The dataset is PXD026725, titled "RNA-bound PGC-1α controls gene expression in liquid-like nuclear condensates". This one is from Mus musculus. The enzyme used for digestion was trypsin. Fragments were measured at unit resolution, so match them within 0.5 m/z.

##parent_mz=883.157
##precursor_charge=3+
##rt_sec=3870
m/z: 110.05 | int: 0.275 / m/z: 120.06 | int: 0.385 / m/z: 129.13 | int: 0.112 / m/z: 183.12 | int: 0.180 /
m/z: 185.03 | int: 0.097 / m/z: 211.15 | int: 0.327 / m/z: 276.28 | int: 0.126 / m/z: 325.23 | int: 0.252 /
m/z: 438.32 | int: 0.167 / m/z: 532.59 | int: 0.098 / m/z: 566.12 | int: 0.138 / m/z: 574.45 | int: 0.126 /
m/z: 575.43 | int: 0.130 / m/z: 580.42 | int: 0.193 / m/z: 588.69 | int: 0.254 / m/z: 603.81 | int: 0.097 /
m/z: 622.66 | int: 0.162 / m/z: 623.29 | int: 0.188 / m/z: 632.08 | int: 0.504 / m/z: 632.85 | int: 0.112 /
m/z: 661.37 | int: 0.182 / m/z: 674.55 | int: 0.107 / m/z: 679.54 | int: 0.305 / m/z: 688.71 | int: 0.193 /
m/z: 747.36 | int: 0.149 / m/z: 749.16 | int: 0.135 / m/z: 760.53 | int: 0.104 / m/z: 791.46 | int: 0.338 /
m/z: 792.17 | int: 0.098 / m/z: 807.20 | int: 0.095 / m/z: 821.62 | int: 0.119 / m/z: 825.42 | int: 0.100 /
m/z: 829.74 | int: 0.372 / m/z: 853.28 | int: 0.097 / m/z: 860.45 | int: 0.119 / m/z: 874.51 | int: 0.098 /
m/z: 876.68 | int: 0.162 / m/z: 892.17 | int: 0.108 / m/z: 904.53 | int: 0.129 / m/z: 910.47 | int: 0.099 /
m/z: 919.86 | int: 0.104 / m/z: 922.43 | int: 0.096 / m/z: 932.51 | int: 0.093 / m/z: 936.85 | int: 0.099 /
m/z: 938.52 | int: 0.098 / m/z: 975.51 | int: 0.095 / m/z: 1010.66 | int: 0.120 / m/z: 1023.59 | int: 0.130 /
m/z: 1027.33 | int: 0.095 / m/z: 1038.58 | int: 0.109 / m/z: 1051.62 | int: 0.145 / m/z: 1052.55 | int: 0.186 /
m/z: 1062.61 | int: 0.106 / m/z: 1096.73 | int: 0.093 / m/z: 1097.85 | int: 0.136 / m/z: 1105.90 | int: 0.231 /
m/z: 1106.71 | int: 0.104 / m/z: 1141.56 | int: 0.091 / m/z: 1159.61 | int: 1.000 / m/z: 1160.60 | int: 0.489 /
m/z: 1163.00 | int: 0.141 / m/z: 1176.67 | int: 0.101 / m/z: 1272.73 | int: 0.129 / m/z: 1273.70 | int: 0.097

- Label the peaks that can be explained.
  y_2 (276.28); y_6 (661.37); y_9 (975.51); y_10 (1062.61); y_11 (1159.61); y_11^2 (580.42); y_12 (1272.73); y_20^2 (1105.90); y_21^2 (1163.00); b_2 (211.15); b_4 (438.32); b_9 (1038.58); b_10^2 (588.69); b_11^2 (632.08); b_12^2 (688.71); b_22^3 (791.46); b_23^3 (825.42); y_11-H2O (1141.56); b_12-H2O^2 (679.54); a_2 (183.12); immonium H (110.05); y_11+i (1160.60); y_12+i (1273.70)

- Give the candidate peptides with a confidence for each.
  IPLNPYLNLHSLLPSSNLAGKETR (prob. 99%)

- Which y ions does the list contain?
  y2, y6, y9, y10, y11, y12, y20 and y21.

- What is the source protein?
  Ribonucleoprotein PTB-binding 1 (Raver1, Q9CW46), residues 510 to 533 (not unique: other genes encoding it, 1).

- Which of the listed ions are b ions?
  b2, b4, b9, b10, b11, b12, b22 and b23.